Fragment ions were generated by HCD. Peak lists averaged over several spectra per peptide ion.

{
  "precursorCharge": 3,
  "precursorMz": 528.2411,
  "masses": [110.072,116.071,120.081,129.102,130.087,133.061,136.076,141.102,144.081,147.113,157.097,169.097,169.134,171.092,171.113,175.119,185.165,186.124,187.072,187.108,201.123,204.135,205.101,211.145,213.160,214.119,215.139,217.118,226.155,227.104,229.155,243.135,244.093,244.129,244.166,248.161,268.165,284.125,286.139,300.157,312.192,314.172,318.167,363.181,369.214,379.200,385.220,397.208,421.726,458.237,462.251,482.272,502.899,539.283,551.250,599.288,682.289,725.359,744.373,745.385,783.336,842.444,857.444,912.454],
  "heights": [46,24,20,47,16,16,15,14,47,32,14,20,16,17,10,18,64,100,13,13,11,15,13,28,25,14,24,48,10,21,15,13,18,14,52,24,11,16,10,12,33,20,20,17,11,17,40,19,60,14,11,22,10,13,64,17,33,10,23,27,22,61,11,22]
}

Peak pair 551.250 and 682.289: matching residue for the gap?
Observed 131.039, residue mass 131.040, matched to methionine (M).

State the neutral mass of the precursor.
1581.701 Da, found by subtracting 1.00728 from the m/z and multiplying the difference by 3.

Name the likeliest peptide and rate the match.
VIDQGTGETMGDMTK, almost certain, 99%

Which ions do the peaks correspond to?
y1+ 147.113; y2+ 248.161; y3+ 379.200; y5+ 551.250; y6+ 682.289; y7+ 783.336; b2+ 213.160; y1-H2O+ 129.102; y1-NH3+ 130.087; y2-NH3++ 116.071; a2+ 185.165

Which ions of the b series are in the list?
b2.

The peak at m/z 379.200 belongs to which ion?
m/z 379.200 is due to y3+, that is, the last 3 residues (MTK), charge 1+.

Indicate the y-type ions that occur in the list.
y1, y2, y3, y5, y6 and y7.

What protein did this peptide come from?
GTPase ObgE/CgtA (obgE, P42641), residues 96 to 110.